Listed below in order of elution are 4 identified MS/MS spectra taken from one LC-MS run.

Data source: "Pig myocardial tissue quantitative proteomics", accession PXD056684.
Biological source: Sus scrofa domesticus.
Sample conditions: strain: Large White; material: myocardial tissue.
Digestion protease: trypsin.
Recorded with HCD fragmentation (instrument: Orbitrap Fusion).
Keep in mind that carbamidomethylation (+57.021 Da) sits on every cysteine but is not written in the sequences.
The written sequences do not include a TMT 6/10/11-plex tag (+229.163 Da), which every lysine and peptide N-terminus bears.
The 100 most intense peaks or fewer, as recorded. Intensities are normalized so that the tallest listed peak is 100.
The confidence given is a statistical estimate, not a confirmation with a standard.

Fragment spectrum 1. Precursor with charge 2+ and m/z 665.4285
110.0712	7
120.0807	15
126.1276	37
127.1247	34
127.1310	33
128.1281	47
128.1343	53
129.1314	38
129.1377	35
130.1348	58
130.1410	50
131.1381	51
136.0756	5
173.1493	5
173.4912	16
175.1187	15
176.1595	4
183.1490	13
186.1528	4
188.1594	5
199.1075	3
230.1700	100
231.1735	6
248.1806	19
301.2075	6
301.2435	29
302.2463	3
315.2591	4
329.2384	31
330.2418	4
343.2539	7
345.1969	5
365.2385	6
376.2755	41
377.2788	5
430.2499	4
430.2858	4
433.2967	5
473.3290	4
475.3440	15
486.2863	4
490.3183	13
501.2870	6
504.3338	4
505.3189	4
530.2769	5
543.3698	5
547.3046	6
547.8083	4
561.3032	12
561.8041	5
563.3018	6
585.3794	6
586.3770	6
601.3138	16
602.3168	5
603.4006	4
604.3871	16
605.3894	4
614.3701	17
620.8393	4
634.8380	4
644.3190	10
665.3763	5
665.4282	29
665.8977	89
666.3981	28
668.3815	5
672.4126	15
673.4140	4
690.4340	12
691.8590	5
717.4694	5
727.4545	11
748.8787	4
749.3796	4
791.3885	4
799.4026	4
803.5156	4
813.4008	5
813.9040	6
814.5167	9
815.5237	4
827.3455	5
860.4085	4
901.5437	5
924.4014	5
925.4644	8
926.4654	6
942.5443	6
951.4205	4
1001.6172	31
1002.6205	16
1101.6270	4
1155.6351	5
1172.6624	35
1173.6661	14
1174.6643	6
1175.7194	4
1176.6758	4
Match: LIEIQAGK
Estimated probability: 0.90
Peak labels:
- 126.1276: tag reporter
- 127.1247: tag reporter
- 127.1310: tag reporter
- 128.1281: tag reporter
- 128.1343: tag reporter
- 129.1314: tag reporter
- 129.1377: tag reporter
- 130.1348: tag reporter
- 130.1410: tag reporter
- 131.1381: tag reporter
- 230.1700: cleaved tag
- 231.1735: cleaved tag M+1
- 315.2591: a1
- 343.2539: b1
- 376.2755: y1
- 377.2788: y1 M+1
- 433.2967: y2
- 504.3338: y3
- 585.3794: b3
- 665.4282: precursor^2
Apparently also in the isolation window: VPTISINK, charge 2, m/z 665.43; its peaks: y2 490.3183, y3 603.4006, y4 690.4340, b5 727.4545, y5 803.5156, y7 1001.6172

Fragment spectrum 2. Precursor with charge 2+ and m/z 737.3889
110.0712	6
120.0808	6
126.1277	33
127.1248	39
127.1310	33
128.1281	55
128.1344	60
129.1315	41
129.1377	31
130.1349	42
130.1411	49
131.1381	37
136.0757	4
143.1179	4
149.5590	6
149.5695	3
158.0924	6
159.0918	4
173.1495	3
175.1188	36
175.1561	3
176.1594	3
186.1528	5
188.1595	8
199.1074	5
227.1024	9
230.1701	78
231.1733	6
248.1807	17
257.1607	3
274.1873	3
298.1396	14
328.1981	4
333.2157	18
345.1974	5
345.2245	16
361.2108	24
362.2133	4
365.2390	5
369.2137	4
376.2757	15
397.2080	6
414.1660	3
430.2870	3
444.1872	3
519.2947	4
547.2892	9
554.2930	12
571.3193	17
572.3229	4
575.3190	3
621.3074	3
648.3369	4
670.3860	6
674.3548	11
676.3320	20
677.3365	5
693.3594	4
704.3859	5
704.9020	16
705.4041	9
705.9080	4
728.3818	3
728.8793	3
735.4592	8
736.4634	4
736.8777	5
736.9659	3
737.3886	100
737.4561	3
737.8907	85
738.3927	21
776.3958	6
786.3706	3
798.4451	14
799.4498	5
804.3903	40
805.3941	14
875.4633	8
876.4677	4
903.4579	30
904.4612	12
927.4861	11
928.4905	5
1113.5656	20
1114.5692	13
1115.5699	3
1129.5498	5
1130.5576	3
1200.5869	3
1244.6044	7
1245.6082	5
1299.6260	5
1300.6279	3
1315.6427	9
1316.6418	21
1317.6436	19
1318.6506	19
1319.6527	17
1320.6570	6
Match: MWEQVPEAVR
Estimated probability: 0.99
Peak labels:
- 126.1277: tag reporter
- 127.1248: tag reporter
- 127.1310: tag reporter
- 128.1281: tag reporter
- 128.1344: tag reporter
- 129.1315: tag reporter
- 129.1377: tag reporter
- 130.1349: tag reporter
- 130.1411: tag reporter
- 131.1381: tag reporter
- 158.0924: y1-17
- 159.0918: immonium W
- 175.1188: y1
- 199.1074: internal-PE-28
- 227.1024: internal-PE
- 230.1701: cleaved tag
- 231.1733: cleaved tag M+1
- 257.1607: y2-17
- 274.1873: y2
- 298.1396: internal-PEA
- 328.1981: y3-17
- 333.2157: a1
- 345.2245: y3
- 361.2108: b1
- 362.2133: b1 M+1
- 397.2080: internal-VPEA
- 444.1872: internal-WEQ
- 519.2947: a2
- 547.2892: b2
- 554.2930: y5-17
- 571.3193: y5
- 572.3229: y5 M+1
- 648.3369: a3
- 670.3860: y6
- 676.3320: b3
- 677.3365: b3 M+1
- 728.3818: precursor-18^2
- 728.8793: precursor-17^2
- 737.3886: precursor^2
- 737.8907: precursor^2 M+1
- 738.3927: precursor^2 M+2
- 776.3958: a4
- 798.4451: y7
- 799.4498: y7 M+1
- 804.3903: b4
- 805.3941: b4 M+1
- 875.4633: a5
- 876.4677: a5 M+1
- 903.4579: b5
- 904.4612: b5 M+1
- 927.4861: y8
- 928.4905: y8 M+1
- 1113.5656: y9
- 1114.5692: y9 M+1
- 1115.5699: y9 M+2
- 1129.5498: b7
- 1130.5576: b7 M+1
- 1200.5869: b8

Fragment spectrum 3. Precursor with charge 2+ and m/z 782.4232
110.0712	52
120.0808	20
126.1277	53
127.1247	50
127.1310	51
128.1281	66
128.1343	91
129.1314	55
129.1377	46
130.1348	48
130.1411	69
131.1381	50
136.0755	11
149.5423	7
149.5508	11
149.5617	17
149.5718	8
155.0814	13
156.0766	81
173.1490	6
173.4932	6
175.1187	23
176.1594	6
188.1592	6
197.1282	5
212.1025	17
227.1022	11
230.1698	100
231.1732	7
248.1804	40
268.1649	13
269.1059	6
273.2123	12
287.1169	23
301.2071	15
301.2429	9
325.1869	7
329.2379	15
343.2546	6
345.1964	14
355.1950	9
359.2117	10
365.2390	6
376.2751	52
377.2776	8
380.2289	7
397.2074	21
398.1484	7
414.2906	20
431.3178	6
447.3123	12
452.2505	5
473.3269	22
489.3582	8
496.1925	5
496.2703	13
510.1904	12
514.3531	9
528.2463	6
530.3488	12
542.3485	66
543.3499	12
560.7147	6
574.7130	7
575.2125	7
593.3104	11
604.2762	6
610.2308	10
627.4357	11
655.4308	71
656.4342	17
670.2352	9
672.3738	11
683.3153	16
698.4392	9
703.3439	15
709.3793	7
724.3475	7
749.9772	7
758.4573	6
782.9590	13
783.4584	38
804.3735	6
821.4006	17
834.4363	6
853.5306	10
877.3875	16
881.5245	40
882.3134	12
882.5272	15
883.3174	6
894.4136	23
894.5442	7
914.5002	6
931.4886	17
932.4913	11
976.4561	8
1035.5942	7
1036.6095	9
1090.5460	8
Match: ALQLPEPGLEMH
Estimated probability: 0.99
Peak labels:
- 110.0712: immonium H
- 126.1277: tag reporter
- 127.1247: tag reporter
- 127.1310: tag reporter
- 128.1281: tag reporter
- 128.1343: tag reporter
- 129.1314: tag reporter
- 129.1377: tag reporter
- 130.1348: tag reporter
- 130.1411: tag reporter
- 131.1381: tag reporter
- 156.0766: y1
- 230.1698: cleaved tag
- 231.1732: cleaved tag M+1
- 268.1649: internal-PGL
- 269.1059: y2-18
- 273.2123: a1
- 287.1169: y2
- 301.2071: b1
- 397.2074: internal-EPGL
- 398.1484: y3-18
- 414.2906: b2
- 514.3531: a3
- 528.2463: internal-PGLEM
- 542.3485: b3
- 543.3499: b3 M+1
- 627.4357: a4
- 655.4308: b4
- 656.4342: b4 M+1
- 683.3153: y6
- 853.5306: a6
- 881.5245: b6
- 882.5272: b6 M+1
- 1035.5942: b8

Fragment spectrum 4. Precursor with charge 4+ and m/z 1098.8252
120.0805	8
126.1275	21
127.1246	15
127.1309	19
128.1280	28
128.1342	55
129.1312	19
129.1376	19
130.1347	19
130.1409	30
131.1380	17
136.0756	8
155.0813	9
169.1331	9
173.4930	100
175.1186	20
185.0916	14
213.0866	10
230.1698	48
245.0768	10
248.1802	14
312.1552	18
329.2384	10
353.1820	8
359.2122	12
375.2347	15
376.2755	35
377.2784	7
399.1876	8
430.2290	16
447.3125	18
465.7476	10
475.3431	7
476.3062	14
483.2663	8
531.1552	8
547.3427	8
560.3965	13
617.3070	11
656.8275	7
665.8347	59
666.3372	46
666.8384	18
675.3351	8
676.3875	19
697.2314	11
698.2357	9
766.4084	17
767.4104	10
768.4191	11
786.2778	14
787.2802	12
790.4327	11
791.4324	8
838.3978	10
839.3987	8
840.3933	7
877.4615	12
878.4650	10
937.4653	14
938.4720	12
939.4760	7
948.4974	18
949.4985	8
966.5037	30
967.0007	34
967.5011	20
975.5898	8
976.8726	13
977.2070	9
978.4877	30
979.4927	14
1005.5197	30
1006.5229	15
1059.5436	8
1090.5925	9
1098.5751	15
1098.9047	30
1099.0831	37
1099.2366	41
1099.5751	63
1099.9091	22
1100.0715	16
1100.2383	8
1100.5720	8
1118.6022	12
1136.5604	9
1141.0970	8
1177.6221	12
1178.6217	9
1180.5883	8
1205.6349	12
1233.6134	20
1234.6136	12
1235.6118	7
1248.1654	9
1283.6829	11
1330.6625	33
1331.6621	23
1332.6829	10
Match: VFAENSAGLSSPSDPSKFTLAVSPVDPPGTPDYIDVTR
Estimated probability: 0.99
Peak labels:
- 120.0805: immonium F
- 126.1275: tag reporter
- 127.1246: tag reporter
- 127.1309: tag reporter
- 128.1280: tag reporter
- 128.1342: tag reporter
- 129.1312: tag reporter
- 129.1376: tag reporter
- 130.1347: tag reporter
- 130.1409: tag reporter
- 131.1380: tag reporter
- 136.0756: immonium Y
- 175.1186: y1
- 230.1698: cleaved tag
- 312.1552: internal-PVD
- 329.2384: b1
- 353.1820: internal-PPGT
- 375.2347: y3
- 399.1876: internal-SPVD
- 476.3062: b2
- 547.3427: b3
- 617.3070: y11^2
- 656.8275: y12-18^2
- 665.8347: y12^2
- 666.3372: y12^2 M+1
- 666.8384: y12^2 M+2
- 676.3875: b4
- 766.4084: y6
- 767.4104: y6 M+1
- 790.4327: b5
- 791.4324: b5 M+1
- 877.4615: b6
- 878.4650: b6 M+1
- 948.4974: b7
- 949.4985: b7 M+1
- 978.4877: y8
- 979.4927: y8 M+1
- 1005.5197: b8
- 1006.5229: b8 M+1
- 1118.6022: b9
- 1136.5604: y10
- 1205.6349: b10
- 1233.6134: y11
- 1234.6136: y11 M+1
- 1235.6118: y11 M+2
- 1330.6625: y12
- 1331.6621: y12 M+1